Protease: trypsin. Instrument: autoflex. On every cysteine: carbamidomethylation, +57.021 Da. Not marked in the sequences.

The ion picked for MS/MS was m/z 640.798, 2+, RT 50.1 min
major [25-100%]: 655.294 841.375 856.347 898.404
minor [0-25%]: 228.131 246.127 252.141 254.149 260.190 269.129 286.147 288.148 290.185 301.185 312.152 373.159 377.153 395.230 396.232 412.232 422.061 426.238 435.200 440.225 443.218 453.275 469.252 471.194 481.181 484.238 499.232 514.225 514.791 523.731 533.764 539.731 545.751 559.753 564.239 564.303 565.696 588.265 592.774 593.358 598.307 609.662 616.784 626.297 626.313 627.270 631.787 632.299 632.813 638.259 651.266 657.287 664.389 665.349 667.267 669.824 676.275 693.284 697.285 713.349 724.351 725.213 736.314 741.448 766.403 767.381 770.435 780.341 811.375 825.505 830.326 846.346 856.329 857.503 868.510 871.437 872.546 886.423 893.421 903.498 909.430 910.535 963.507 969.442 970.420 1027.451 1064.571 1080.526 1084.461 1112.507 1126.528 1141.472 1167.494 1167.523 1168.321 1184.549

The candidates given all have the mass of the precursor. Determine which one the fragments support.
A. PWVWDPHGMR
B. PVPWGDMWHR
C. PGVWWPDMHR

Option C. The b and y ions that match come to 2 for A, 2 for B and 10 for C.

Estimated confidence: 99%
Annotated peaks:
443.218: y3
655.294: y5
841.375: y6
1027.451: y7
514.225: y7 2+
1126.528: y8
254.149: b3
440.225: b4
626.313: b5
969.442: b8
412.232: a4
598.307: a5
631.787: p-H2O 2+
632.299: p-NH3 2+
481.181: int. PDMH